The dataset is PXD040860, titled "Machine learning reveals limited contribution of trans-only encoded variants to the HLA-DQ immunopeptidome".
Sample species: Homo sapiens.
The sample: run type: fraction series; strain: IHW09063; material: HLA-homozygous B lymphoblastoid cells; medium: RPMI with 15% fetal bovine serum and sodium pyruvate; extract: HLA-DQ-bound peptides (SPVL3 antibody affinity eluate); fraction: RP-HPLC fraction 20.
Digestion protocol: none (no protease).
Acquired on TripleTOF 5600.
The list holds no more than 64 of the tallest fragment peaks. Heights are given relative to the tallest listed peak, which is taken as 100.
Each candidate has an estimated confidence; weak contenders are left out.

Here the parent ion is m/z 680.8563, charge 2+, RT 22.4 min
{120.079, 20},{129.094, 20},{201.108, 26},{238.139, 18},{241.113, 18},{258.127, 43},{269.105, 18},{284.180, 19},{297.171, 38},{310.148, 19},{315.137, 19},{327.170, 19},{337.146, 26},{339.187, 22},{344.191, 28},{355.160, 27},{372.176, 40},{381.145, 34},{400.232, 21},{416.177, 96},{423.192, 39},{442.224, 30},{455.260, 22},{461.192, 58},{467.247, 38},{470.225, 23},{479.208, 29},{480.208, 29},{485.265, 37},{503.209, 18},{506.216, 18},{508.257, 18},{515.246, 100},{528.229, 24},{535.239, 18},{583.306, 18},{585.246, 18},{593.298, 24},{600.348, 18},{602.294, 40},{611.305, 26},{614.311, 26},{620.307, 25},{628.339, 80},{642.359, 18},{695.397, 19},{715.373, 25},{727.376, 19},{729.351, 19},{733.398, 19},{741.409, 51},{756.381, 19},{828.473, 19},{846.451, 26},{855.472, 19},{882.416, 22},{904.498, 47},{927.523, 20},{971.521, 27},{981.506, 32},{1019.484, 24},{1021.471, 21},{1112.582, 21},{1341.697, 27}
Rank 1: TGQEVIINSGLET
How sure: 99%
Monoisotopic mass: 1359.6882 Da
Precursor mass error: +7.3 ppm
Matched intensity: 34%
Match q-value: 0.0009
Protein match: Sortilin-related receptor (SORL1, Q92673)
Protein positions: 821-833
Residues the ladder does not order: T1-E4, S9-L11, E12-T13
Ions assigned: 620.307 -> y6, 733.398 -> y7, 846.451 -> y8, 416.177 -> b4, 515.246 -> b5, 628.339 -> b6, 741.409 -> b7, 855.472 -> b8, 1112.582 -> b11, 344.191 -> y3-H2O, 602.294 -> y6-H2O, 715.373 -> y7-H2O, 828.473 -> y8-H2O, 927.523 -> y9-H2O, 611.305 -> b6-NH3, 981.506 -> b10-H2O